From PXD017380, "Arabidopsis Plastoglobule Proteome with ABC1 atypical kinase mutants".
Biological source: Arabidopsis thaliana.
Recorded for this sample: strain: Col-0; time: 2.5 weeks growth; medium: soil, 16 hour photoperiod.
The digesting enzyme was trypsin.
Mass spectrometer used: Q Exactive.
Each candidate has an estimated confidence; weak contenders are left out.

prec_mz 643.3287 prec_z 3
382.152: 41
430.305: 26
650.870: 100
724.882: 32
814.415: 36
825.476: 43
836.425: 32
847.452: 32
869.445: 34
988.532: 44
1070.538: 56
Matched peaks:
mz,ion
825.476,y8
988.532,y9
650.870,y12^2
847.452,y15^2
Best candidate: M[+15.9949]SFVM[+15.9949]PSKYGSNLPLPK - probable, 90%
Modified residues: oxidation on M1 and oxidation on M5
Chemical formula: C87H138N20O25S2
Monoisotopic mass: 1926.9583 Da
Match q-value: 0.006
Observed mass: 1926.964 Da
Residues the ladder does not order: M1-S2, F3-M5, P6-K8, G10-K17